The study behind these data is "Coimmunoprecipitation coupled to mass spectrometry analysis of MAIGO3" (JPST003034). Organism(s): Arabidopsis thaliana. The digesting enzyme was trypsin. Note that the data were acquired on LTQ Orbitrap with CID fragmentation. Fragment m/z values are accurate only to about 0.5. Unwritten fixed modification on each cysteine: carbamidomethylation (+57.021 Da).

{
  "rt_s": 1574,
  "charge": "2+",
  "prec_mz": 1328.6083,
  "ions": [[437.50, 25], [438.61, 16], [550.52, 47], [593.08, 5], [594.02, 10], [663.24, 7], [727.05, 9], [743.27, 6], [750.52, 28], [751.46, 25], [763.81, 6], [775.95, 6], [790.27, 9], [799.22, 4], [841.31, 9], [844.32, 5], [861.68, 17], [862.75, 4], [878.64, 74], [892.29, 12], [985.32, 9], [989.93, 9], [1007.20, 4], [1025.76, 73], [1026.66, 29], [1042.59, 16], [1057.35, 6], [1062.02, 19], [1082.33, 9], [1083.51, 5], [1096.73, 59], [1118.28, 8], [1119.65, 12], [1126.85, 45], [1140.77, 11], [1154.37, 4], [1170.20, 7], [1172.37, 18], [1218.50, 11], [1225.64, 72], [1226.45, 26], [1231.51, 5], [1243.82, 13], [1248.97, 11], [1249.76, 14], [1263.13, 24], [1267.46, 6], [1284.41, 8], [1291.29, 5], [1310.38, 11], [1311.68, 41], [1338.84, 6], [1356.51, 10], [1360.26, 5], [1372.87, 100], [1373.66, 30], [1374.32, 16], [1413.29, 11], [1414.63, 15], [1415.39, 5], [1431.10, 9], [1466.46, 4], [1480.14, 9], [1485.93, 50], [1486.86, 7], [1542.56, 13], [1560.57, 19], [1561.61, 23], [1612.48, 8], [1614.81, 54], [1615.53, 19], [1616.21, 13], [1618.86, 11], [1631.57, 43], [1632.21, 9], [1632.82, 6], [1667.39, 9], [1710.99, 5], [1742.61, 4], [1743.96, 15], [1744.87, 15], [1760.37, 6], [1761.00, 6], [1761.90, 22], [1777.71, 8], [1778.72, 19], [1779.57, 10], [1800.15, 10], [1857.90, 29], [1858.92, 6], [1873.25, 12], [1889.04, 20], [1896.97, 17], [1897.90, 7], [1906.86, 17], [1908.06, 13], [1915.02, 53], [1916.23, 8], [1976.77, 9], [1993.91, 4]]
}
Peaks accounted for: 437.50 y(3), 550.52 y(4), 750.52 y(6), 878.64 y(7), 1025.76 y(8), 1026.66 y(8) isotope, 1042.59 b(10), 1096.73 y(9), 1126.85 y(19)²⁺, 1154.37 b(11)-NH3, 1225.64 y(10), 1226.45 y(10) isotope, 1267.46 b(12)-NH3, 1284.41 b(12), 1372.87 y(11), 1414.63 b(13)-NH3, 1485.93 y(12), 1486.86 y(12) isotope, 1542.56 b(14)-H2O, 1560.57 b(14), 1561.61 b(14) isotope, 1614.81 y(13), 1631.57 b(15), 1743.96 y(14), 1744.87 y(14) isotope, 1761.90 b(16)-NH3, 1778.72 b(16), 1779.57 b(16) isotope, 1857.90 y(15), 1858.92 y(15) isotope, 1896.97 y(16)-H2O, 1897.90 y(16)-H2O isotope, 1906.86 b(17), 1915.02 y(16), 1976.77 b(18)-NH3, 1993.91 b(18)
Putative peptide: DSSDSSYGNEEIFEAFQSLLYVR (almost certain)
Calculated monoisotopic mass: 2655.1977 Da | Precursor mass error: +1.7 ppm | Intensity explained: 61% | Backbone bonds with an ion: 15 of 22 | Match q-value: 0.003 | Observed mass: 2655.202 Da | Order not fixed by the main ion series: D1-D4, S5-Y7, Y21-R23